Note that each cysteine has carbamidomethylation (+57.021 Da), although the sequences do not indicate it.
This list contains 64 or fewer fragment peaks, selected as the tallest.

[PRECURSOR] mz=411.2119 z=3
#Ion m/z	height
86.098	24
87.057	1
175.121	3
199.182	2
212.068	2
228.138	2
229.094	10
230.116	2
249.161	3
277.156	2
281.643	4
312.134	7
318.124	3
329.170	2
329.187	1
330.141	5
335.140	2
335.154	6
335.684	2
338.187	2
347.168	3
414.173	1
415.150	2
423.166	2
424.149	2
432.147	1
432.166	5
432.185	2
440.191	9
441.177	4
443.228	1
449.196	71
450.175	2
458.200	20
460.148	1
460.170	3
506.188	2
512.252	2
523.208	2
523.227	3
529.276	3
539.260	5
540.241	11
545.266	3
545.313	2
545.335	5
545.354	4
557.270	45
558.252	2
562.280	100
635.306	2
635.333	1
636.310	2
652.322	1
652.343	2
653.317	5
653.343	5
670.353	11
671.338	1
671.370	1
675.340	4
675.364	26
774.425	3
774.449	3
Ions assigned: 86.098 (Imm-L/I), 87.057 (a1), 175.121 (y1), 212.068 (b2-NH3), 228.138 (int. QV), 229.094 (b2), 230.116 (int. TQ), 281.643 (y4(2+)), 312.134 (b3-H2O), 318.124 (y2-NH3), 330.141 (b3), 335.154 (y2), 338.187 (y5(2+)), 432.166 (y3-NH3), 440.191 (b4-H2O), 441.177 (b4-NH3), 443.228 (y7-NH3(2+)), 449.196 (y3), 458.200 (b4), 529.276 (a5), 539.260 (b5-H2O), 540.241 (b5-NH3), 557.270 (b5), 562.280 (y4), 652.343 (b6-H2O), 653.317 (b6-NH3), 670.353 (b6), 675.364 (y5), 774.425 (y6)
Peptide: NNTQVLINCR
Match confidence: 0.99
Competing matches: -
Modifications: only the fixed ones
Error: -0.0 ppm
Bond coverage: 8 of 9
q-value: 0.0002
Taxon: Homo sapiens
Residues whose order the peaks leave open: none

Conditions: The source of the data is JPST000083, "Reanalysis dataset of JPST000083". Biological source: Homo sapiens. Sample conditions: strain: 414C2 induced pluripotent stem cell line; material: cells. The peptides come from proteins digested with trypsin. Data were collected on TripleTOF 5600.